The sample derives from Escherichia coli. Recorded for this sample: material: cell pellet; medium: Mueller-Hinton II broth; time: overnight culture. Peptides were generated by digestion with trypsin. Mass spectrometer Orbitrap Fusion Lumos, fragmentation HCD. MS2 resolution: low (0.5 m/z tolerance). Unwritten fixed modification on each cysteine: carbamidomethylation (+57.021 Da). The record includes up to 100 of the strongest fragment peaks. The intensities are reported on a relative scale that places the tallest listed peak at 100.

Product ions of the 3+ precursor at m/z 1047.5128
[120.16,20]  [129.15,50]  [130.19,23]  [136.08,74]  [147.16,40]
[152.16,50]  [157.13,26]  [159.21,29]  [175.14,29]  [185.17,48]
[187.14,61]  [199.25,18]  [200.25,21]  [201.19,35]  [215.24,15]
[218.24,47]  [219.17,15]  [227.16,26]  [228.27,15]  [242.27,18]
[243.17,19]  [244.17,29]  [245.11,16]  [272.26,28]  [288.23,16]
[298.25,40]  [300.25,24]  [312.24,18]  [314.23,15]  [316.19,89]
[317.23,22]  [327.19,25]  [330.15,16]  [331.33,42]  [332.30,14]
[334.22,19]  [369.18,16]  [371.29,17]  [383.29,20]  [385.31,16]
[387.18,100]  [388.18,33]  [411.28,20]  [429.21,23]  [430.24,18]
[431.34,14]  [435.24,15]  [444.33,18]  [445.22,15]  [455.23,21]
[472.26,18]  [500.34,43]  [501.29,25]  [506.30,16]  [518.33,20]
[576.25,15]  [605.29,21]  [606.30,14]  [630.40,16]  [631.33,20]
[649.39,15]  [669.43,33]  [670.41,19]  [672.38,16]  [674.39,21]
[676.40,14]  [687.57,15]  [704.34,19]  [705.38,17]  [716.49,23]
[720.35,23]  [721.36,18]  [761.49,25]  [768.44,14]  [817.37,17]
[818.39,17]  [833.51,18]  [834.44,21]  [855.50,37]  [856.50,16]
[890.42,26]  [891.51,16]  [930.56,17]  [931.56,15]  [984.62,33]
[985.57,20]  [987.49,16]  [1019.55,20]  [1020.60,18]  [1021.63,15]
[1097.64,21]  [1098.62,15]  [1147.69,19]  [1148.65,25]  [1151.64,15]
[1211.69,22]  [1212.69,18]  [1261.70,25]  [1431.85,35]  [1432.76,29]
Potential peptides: {"AIILGSFSGSTPNDYDAGYNLESVYAFLR": "almost certain"}
Elemental formula: C143H210N34O46
Mass error: +0.9 ppm
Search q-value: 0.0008
Source protein: Murein tetrapeptide carboxypeptidase (ldcA, Q8XDJ8)
Location: 227-255
Observed mass: 3139.517 Da
Stretches of unproven order: A1-I2, G5-A17, G18-Y19
Peaks accounted for: 120.16 is Imm-F, 136.08 is Imm-Y, 157.13 is a2 or y1-H2O, 175.14 is y1, 185.17 is b2, 218.24 is y3++, 288.23 is y2, 298.25 is b3, 383.29 is a4, 411.28 is b4, 435.24 is y3, 506.30 is y4, 669.43 is y5, 670.41 is y5 13C, 716.49 is y12++, 761.49 is a8, 768.44 is y6, 855.50 is y7, 856.50 is y7 13C, 984.62 is y8, 985.57 is y8 13C, 1097.64 is y9, 1098.62 is y9 13C, 1211.69 is y10, 1212.69 is y10 13C, 1431.85 is y12, 1432.76 is y12 13C